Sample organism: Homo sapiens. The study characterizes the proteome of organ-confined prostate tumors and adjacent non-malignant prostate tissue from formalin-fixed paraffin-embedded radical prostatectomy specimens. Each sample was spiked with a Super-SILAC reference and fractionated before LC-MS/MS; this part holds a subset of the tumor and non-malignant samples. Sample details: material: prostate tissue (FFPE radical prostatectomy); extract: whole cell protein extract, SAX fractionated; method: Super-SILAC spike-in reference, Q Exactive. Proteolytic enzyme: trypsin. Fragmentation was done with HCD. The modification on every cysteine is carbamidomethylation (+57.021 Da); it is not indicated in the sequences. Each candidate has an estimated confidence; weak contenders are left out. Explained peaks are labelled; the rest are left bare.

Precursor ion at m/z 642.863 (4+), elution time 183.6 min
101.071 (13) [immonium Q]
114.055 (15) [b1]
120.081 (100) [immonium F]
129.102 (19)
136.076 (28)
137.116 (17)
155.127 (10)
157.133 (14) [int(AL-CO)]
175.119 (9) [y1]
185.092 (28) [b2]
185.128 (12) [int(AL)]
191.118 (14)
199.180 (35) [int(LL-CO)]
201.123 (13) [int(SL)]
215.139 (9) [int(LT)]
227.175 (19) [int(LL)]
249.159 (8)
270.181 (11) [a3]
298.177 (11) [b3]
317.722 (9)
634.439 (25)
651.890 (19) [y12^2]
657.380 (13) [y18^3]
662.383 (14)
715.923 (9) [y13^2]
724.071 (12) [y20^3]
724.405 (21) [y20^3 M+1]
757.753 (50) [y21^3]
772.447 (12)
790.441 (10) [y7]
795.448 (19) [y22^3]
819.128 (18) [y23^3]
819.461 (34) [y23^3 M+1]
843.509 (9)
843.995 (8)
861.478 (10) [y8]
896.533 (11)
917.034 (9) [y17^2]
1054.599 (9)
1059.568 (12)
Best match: [Acetyl]-AALTAEHFAALQSLLKASSKDVVR (0.99)
PTMs: acetylation on the N-terminus | Monoisotopic mass: 2567.4071 Da | Intensity explained: 71% | From protein: COMM domain-containing protein 9 (COMMD9, Q9P000) | Residues: 2-25 | Species: Homo sapiens